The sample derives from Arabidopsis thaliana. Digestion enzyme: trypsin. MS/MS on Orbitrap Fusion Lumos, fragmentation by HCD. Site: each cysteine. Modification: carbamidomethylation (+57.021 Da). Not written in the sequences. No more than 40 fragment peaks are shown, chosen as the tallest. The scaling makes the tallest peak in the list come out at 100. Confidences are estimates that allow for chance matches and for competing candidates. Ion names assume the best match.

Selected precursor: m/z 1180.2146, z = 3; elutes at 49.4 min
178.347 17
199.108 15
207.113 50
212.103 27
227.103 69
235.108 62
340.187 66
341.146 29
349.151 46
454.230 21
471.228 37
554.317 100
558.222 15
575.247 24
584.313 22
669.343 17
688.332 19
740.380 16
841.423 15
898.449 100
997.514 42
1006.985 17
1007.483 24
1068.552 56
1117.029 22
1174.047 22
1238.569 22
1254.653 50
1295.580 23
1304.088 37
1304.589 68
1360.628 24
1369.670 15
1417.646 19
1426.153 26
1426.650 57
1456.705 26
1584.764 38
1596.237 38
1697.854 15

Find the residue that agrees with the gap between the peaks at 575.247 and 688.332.
Observed difference: 113.085. Matching residue: leucine or isoleucine (L/I). Residue mass: 113.084.

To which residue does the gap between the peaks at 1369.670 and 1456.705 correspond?
The gap is 87.035, which matches serine (S), residue mass 87.032.

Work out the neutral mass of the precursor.
That works out to 3537.622 Da: (m/z − 1.00728) × 3.

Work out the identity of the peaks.
554.317 -> y4, 669.343 -> y5 +D, 740.380 -> y6 +A, 841.423 -> y7 +T, 898.449 -> y8 +G, 997.514 -> y9 +V, 1068.552 -> y10 +A, 584.313 -> y11++ +V, 1254.653 -> y12 +S, 1369.670 -> y13 +D, 1456.705 -> y14 +S, 1584.764 -> y16 +GA, 1697.854 -> y17 +L, 1006.985 -> y20++ +GEE, 1117.029 -> y22++ +GY, 1174.047 -> y23++ +N, 1238.569 -> y24++ +E, 1304.088 -> y25++ +M, 1360.628 -> y26++ +I, 1426.153 -> y27++ +M, 235.108 -> b2 +YA, 349.151 -> b3 +N, 575.247 -> b5 +PE, 688.332 -> b6 +I, 1295.580 -> y25-NH3++, 1417.646 -> y27-NH3++, 558.222 -> b5-NH3, 207.113 -> a2, 199.108 -> int. PE-CO, 212.103 -> int. NP, 227.103 -> int. PE, 340.187 -> int. PEI, 341.146 -> int. NPE, 454.230 -> int. NPEI, 471.228 -> int. PEIM, 1007.483 -> y20++ isotope, 1304.589 -> y25++ isotope, 1426.650 -> y27++ isotope

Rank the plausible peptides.
* YANPEIMIMENGYGEELGASDSVAVGTADHNRK [99%]

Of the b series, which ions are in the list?
b2, b3, b5 and b6.

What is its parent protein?
Beta-glucosidase 23 (BGLU23, Q9SR37), residues 409 to 441 (not unique: other genes encoding it, 2).

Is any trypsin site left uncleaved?
1, C-terminal to R32.

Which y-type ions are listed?
y4, y5, y6, y7, y8, y9, y10, y11, y12, y13, y14, y16, y17, y20, y22, y23, y24, y25, y26 and y27.